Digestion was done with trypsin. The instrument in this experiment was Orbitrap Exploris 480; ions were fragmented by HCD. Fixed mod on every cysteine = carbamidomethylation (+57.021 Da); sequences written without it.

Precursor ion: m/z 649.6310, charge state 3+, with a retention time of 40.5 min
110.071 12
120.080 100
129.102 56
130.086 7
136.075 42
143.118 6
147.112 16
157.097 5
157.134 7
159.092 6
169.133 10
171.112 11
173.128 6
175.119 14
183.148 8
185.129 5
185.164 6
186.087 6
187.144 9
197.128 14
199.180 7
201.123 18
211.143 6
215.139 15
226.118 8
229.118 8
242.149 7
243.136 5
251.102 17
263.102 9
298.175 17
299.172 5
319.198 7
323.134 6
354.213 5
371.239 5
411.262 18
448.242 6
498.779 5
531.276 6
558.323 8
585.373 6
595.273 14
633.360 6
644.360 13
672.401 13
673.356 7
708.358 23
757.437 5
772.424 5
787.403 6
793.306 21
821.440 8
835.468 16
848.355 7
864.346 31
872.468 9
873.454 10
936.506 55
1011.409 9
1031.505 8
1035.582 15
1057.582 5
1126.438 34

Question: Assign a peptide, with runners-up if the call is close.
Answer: DYGRGDEAFDIIM[Oxidation]ETAK, firm

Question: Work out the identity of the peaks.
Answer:
147.112,y(1)
319.198,y(3)
448.242,y(4)
595.273,y(5)
708.358,y(6)
821.440,y(7)
793.306,b(7)
864.346,b(8)
1011.409,b(9)
1126.438,b(10)
129.102,y(1)-H2O
130.086,y(1)-NH3
201.123,y(2)-NH3
531.276,y(5)-CH4SO
644.360,y(6)-CH4SO
872.468,y(8)-CH4SO
251.102,a(2)
229.118,internal DI
263.102,internal FD
120.080,immonium F
136.075,immonium Y